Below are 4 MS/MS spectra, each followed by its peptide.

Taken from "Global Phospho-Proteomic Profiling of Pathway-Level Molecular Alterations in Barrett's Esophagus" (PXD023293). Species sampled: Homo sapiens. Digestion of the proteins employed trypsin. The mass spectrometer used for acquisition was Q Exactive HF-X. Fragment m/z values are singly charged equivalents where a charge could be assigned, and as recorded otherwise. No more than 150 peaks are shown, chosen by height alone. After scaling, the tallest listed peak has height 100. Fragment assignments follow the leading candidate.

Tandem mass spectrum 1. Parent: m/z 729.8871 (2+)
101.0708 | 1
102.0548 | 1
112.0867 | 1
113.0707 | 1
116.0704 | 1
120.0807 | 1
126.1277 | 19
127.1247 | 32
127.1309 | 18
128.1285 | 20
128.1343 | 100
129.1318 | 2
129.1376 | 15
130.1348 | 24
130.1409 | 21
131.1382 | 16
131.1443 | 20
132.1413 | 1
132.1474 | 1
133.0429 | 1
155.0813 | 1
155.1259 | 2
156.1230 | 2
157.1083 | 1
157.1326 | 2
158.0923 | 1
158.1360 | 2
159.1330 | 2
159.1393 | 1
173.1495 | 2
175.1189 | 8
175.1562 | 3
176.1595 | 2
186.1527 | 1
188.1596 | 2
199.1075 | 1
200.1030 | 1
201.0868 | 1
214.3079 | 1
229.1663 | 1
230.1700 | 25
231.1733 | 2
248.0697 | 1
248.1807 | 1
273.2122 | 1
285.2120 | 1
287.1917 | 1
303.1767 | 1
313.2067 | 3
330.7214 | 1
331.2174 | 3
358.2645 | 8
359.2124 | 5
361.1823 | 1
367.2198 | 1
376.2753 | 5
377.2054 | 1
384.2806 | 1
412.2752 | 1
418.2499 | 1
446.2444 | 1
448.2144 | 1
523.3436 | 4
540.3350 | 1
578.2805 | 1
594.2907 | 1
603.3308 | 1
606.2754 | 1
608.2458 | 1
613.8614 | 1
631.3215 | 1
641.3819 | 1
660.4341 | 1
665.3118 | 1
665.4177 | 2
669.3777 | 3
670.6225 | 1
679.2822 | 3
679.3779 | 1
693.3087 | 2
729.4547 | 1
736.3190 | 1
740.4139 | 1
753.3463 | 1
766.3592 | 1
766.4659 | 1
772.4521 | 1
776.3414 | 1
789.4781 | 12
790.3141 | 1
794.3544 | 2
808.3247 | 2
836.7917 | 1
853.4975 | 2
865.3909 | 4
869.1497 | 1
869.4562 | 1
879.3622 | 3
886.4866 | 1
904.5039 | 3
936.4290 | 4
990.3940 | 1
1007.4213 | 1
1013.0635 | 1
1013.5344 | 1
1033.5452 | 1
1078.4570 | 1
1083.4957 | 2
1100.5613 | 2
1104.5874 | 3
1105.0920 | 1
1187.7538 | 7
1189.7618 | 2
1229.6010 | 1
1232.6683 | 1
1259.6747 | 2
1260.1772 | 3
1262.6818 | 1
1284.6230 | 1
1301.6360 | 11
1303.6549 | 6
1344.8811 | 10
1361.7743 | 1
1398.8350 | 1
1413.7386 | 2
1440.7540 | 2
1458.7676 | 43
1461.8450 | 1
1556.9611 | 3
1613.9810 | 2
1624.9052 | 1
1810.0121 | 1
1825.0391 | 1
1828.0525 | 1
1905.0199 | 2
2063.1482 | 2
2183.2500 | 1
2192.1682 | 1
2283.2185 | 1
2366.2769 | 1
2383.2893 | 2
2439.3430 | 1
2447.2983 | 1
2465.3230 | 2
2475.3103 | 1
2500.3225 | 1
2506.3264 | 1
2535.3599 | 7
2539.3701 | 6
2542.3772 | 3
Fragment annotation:
376.2753: y1 +K[+229.1629]
523.3436: y2 +F
665.4177: y4 +AA
766.4659: y5 +T
853.4975: y6 +S
1013.5344: y7 +C[+57.0215]
1100.5613: y8 +S
359.2124: b1 +[+229.1629]-E
446.2444: b2 +S
606.2754: b3 +C[+57.0215]
693.3087: b4 +S
794.3544: b5 +T
865.3909: b6 +A
936.4290: b7 +A
1083.4957: b8 +F
358.2645: y1-18
776.3414: b5-18
331.2174: a1
418.2499: a2
578.2805: a3
665.3118: a4
766.3592: a5
1458.7676: p
102.0548: imm. E
120.0807: imm. F
133.0429: imm. C(cam)
230.1700: tag ion
126.1277: tag reporter
127.1247: tag reporter
127.1309: tag reporter
128.1285: tag reporter
128.1343: tag reporter
129.1318: tag reporter
129.1376: tag reporter
130.1348: tag reporter
130.1409: tag reporter
131.1382: tag reporter
131.1443: tag reporter
132.1413: tag reporter 13C
132.1474: tag reporter 13C
231.1733: tag ion 13C
Proposed sequence: [+229.1629]-ESC[+57.0215]STAAFK[+229.1629] - 99%

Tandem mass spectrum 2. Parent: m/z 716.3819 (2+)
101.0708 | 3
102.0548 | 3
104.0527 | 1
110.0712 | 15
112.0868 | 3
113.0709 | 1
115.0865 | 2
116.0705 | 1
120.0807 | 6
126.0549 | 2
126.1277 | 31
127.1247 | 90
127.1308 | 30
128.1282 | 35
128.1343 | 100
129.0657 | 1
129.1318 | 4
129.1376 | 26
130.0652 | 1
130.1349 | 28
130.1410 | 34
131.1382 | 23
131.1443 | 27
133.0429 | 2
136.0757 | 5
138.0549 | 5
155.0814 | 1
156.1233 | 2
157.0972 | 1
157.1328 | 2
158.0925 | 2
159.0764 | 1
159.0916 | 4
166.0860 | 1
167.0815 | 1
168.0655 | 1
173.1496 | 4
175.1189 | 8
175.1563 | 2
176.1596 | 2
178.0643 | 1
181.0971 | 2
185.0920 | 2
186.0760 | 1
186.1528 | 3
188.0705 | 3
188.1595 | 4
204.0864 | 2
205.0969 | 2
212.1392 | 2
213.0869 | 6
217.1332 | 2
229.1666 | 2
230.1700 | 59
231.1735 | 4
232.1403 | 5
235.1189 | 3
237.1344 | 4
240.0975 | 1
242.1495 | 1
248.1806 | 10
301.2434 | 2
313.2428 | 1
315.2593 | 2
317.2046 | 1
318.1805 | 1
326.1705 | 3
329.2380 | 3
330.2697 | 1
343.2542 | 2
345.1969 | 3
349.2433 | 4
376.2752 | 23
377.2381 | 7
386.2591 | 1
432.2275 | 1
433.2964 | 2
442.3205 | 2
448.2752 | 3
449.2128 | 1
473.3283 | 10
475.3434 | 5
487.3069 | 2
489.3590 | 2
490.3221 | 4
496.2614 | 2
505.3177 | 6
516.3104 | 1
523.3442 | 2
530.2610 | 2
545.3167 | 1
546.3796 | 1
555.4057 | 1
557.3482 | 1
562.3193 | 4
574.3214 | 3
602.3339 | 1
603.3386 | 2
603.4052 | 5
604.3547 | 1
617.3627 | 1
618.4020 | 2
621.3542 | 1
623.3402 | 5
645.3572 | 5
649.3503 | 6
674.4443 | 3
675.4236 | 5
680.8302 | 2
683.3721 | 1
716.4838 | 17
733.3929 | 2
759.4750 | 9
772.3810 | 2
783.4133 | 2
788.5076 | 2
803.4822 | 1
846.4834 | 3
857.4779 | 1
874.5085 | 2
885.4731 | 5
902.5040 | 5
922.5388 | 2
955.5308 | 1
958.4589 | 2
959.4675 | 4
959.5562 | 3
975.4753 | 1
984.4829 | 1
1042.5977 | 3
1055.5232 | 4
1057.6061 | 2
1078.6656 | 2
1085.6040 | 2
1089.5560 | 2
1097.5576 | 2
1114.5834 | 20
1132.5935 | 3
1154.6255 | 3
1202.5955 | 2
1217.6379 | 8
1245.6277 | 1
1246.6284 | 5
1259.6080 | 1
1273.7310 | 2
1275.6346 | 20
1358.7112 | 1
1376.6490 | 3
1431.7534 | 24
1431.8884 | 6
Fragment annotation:
205.0969: y1 +W
318.1805: y2 +L
530.2610: y4 +PD
783.4133: y6 +PR
984.4829: y8 +NS
1055.5232: y9 +A
377.2381: b1 +[+229.1629]-F
448.2752: b2 +A
562.3193: b3 +N
649.3503: b4 +S
902.5040: b6 +PR
1114.5834: b8 +PD
885.4731: b6-17
1097.5576: b8-17
349.2433: a1
621.3542: a4
874.5085: a6
1431.7534: p
112.0868: imm. R-17
120.0807: imm. F
159.0916: imm. W
230.1700: tag ion
126.1277: tag reporter
127.1247: tag reporter
127.1308: tag reporter
128.1282: tag reporter
128.1343: tag reporter
129.1318: tag reporter
129.1376: tag reporter
130.1349: tag reporter
130.1410: tag reporter
131.1382: tag reporter
131.1443: tag reporter
231.1735: tag ion 13C
Proposed sequence: [+229.1629]-FANSPRPDLW - 99%

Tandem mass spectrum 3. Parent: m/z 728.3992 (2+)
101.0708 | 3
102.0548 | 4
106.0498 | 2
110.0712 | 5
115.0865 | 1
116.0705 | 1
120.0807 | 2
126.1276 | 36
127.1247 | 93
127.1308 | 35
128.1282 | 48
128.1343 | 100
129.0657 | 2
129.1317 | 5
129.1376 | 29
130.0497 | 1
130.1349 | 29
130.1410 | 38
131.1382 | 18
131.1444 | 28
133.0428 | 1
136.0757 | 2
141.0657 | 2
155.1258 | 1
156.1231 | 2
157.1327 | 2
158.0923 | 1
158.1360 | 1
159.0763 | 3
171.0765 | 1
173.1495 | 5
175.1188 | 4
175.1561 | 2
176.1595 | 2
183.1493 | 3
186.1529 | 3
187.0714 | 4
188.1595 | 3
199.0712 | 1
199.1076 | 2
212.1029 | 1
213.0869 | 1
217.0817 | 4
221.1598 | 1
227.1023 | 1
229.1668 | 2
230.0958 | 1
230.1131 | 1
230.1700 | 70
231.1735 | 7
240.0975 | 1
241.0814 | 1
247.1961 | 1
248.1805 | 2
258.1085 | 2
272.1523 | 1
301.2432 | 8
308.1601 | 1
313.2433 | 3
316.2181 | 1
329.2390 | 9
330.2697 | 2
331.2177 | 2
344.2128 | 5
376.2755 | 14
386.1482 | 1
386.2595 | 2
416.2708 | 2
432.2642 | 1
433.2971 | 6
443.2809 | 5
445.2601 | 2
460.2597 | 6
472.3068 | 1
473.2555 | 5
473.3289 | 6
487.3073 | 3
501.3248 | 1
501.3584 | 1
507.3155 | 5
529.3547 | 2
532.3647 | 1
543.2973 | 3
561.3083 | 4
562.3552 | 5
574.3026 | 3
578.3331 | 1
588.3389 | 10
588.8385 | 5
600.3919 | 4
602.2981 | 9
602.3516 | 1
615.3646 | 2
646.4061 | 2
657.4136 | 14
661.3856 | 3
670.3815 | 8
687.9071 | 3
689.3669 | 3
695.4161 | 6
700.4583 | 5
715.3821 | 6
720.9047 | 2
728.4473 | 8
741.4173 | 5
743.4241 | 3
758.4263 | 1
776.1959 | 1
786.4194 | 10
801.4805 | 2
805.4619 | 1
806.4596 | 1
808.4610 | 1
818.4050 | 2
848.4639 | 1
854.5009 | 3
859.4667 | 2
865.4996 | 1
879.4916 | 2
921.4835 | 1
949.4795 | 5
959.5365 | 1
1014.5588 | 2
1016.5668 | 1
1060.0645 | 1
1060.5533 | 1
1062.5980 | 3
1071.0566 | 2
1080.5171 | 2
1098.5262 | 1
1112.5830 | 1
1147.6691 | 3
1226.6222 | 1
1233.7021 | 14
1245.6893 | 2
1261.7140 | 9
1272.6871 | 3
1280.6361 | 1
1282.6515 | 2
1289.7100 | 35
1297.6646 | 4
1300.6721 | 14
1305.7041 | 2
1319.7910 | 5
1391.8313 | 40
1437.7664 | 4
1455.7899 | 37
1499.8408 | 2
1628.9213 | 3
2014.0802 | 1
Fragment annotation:
376.2755: y1 +K[+229.1629]
507.3155: y2 +M
670.3815: y3 +Y
741.4173: y4 +A
854.5009: y5 +L
1112.5830: y7 +EE
344.2128: b1 +[+229.1629]-N
473.2555: b2 +E
602.2981: b3 +E
715.3821: b4 +L
786.4194: b5 +A
949.4795: b6 +Y
1080.5171: b7 +M
316.2181: a1
445.2601: a2
574.3026: a3
758.4263: a5
921.4835: a6
1455.7899: p
102.0548: imm. E
136.0757: imm. Y
230.1700: tag ion
126.1276: tag reporter
127.1247: tag reporter
127.1308: tag reporter
128.1282: tag reporter
128.1343: tag reporter
129.1317: tag reporter
129.1376: tag reporter
130.1349: tag reporter
130.1410: tag reporter
131.1382: tag reporter
131.1444: tag reporter
231.1735: tag ion 13C
Proposed sequence: [+229.1629]-NEELAYMK[+229.1629] - 99%

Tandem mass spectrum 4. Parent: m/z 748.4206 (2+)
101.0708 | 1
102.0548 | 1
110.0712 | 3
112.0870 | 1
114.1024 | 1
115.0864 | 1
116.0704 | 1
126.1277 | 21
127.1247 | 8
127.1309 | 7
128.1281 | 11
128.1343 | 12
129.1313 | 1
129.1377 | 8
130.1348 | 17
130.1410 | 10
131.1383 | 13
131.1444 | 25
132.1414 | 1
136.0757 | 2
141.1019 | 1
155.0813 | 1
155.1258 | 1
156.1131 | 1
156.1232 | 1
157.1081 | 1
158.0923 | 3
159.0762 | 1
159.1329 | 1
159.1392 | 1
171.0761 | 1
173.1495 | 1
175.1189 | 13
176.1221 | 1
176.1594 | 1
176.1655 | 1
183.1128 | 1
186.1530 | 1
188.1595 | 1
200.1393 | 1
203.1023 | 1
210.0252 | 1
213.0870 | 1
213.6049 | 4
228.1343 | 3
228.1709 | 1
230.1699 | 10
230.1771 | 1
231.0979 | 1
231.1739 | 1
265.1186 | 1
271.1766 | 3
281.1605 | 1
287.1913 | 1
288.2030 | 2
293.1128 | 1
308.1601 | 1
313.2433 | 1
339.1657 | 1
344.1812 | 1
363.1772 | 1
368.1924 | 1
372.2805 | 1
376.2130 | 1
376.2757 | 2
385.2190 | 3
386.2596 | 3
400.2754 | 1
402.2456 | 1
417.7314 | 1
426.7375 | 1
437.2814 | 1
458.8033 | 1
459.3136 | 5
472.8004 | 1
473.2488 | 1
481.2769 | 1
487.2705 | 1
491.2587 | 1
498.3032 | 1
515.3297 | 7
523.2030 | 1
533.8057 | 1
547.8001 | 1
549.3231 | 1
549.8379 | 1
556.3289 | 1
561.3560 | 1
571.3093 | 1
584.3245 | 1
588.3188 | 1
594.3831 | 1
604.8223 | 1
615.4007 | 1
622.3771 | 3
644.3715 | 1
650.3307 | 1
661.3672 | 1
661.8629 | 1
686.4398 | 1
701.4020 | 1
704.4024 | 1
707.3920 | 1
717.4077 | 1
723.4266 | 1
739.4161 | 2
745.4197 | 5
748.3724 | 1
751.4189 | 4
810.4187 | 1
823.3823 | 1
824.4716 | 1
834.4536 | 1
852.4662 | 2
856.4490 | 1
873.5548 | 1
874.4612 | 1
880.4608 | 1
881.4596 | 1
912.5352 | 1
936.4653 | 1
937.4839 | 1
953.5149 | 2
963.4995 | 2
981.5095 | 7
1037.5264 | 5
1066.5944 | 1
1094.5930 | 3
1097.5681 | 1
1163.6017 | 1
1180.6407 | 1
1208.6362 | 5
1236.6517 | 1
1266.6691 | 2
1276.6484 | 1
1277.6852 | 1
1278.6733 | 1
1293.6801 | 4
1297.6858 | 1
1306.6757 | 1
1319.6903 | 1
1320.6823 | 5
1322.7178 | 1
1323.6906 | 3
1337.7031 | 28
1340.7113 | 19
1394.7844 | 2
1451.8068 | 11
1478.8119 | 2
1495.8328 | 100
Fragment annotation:
175.1189: y1 +R
288.2030: y2 +L
402.2456: y3 +N
515.3297: y4 +L
644.3715: y5 +E
745.4197: y6 +T
874.4612: y7 +E
1037.5264: y8 +Y
1394.7844: y9 +K[+229.1629]
459.3136: b2 +TK[+229.1629]
622.3771: b3 +Y
751.4189: b4 +E
852.4662: b5 +T
426.7375: b5(2+)
981.5095: b6 +E
491.2587: b6(2+)
1094.5930: b7 +L
547.8001: b7(2+)
1208.6362: b8 +N
604.8223: b8(2+)
661.3672: b9(2+) +L
157.1081: y1-18
158.0923: y1-17
271.1766: y2-17
385.2190: y3-17
498.3032: y4-17
856.4490: y7-18
834.4536: b5-18
417.7314: b5-18(2+)
963.4995: b6-18
594.3831: a3
723.4266: a4
824.4716: a5
953.5149: a6
1066.5944: a7
1180.6407: a8
739.4161: p-18(2+)
1495.8328: p
344.1812: int. TEL
523.2030: int. YETE
102.0548: imm. E
112.0870: imm. R-17
136.0757: imm. Y
230.1699: tag ion
126.1277: tag reporter
127.1247: tag reporter
127.1309: tag reporter
128.1281: tag reporter
128.1343: tag reporter
129.1313: tag reporter
129.1377: tag reporter
130.1348: tag reporter
130.1410: tag reporter
131.1383: tag reporter
131.1444: tag reporter
132.1414: tag reporter 13C
176.1221: y1 13C
231.1739: tag ion 13C
661.8629: b9(2+) 13C
Proposed sequence: TK[+229.1629]YETELNLR - 99%